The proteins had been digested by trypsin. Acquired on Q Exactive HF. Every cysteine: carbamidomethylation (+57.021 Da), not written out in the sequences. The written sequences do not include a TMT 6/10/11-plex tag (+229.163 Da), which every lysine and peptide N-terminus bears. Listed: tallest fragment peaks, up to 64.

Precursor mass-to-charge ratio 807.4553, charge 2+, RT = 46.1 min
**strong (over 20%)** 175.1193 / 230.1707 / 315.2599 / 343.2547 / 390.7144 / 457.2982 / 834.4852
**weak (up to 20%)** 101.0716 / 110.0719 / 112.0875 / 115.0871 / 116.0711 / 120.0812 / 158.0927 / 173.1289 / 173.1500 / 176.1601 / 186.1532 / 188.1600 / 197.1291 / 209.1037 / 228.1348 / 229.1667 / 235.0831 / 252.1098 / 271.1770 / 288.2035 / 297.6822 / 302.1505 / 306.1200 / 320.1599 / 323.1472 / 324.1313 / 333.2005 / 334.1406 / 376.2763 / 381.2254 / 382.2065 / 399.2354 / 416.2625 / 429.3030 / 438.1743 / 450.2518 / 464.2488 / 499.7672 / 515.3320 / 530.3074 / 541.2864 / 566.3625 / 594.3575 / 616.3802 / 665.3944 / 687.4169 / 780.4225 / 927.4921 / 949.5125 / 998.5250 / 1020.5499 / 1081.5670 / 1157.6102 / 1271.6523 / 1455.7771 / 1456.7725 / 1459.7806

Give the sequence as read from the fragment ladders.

The precursor is at m/z 807.4553, its charge is 2+, and its neutral mass is 1612.896 Da.

y ladder (C-terminus first), start = water + proton (19.018):
y1 175.1193: +156.1015 = R
y2 288.2035: +113.0842 = L/I
y3 416.2625: +128.0590 = Q
y4 515.3320: +99.0695 = V
y5 616.3802: +101.0482 = T
y6 687.4169: +71.0367 = A
y7 834.4852: +147.0683 = F
y8 949.5125: +115.0273 = D
y9 1020.5499: +71.0374 = A
y10 1157.6102: +137.0603 = H
y11 1271.6523: +114.0421 = N
Spacing between the final y ion and MH+: 342.25 = L/I with the terminal +229.16

b ladder as read from the N-terminus, with a proton (1.007) as the base:
b1 343.2547: +342.2474 = L/I with the terminal +229.16
b2 457.2982: +114.0435 = N
b3 594.3575: +137.0593 = H
b4 665.3944: +71.0369 = A
b5 780.4225: +115.0281 = D
b6 927.4921: +147.0696 = F
b7 998.5250: +71.0329 = A

Record: peptide INHADFATVQLR, matched; mass 1612.889 Da, calculated. Note that the steps do not separate L from I.

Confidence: 0.99
Identified fragments: 230.1707 (cleaved tag); 834.4852 (y7); 175.1193 (y1); 315.2599 (a1); 457.2982 (b2); 343.2547 (b1); 110.0719 (Imm-H); 541.2864 (b8-H2O++); 780.4225 (b5); 594.3575 (b3); 158.0927 (y1-NH3); 566.3625 (a3); 464.2488 (b6++); 499.7672 (b7++); 252.1098 (int. NH); 1020.5499 (y9); 949.5125 (y8); 1271.6523 (y11); 120.0812 (Imm-F); 1157.6102 (y10); 101.0716 (Imm-Q); 665.3944 (b4); 416.2625 (y3); 438.1743 (int. NHAD); 429.3030 (a2); 288.2035 (y2); 271.1770 (y2-NH3); 515.3320 (y4); 687.4169 (y6); 616.3802 (y5); 112.0875 (Imm-R-NH3); 399.2354 (y3-NH3); 998.5250 (b7); 1081.5670 (b8-H2O); 927.4921 (b6); 324.1313 (int. HAD); 228.1348 (int. VQ); 323.1472 (int. NHA); 209.1037 (int. HA); 302.1505 (int. FAT-H2O); 334.1406 (int. ADF); 320.1599 (int. FAT)